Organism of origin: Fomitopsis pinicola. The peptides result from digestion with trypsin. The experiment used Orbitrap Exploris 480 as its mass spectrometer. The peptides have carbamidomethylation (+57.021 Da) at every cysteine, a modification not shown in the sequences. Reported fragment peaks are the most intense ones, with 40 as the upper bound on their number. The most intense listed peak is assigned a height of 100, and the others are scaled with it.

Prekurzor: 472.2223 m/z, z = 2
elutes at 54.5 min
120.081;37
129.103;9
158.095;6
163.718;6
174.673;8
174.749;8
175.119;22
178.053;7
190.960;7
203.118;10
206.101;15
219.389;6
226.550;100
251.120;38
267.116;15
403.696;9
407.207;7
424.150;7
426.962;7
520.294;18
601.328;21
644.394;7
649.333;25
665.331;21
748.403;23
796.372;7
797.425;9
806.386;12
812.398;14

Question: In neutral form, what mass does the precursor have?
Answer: The expression (m/z − 1.00728) × 2 evaluates to 942.430 Da.

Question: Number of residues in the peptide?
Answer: Length: 7 residues.

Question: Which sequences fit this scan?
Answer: M(+15.99)FEIMTR (secure)

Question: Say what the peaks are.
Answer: y1 = 175.119, y3 = 407.207, y4 = 520.294, y5 = 649.333, b3 = 424.150, y1-NH3 = 158.095, a2 = 267.116, imm(F) = 120.081